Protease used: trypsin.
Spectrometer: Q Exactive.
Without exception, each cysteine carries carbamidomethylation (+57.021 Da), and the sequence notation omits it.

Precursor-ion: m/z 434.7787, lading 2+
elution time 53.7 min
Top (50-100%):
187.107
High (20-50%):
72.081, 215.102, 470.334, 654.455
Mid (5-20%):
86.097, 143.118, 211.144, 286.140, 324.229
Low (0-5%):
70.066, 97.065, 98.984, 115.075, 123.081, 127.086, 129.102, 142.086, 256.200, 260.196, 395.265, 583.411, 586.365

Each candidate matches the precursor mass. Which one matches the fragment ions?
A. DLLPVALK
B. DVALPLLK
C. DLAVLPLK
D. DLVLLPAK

Candidate B, DVALPLLK.

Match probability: 98%
Matched peaks:
imm. P 70.066
imm. V 72.081
imm. L/I 86.097
y_1-H2O 129.102
a_2 187.107
internal LP 211.144
b_2 215.102
y_2 260.196
b_3 286.140
internal LPL 324.229
internal ALPL 395.265
y_4 470.334
y_5 583.411
y_6 654.455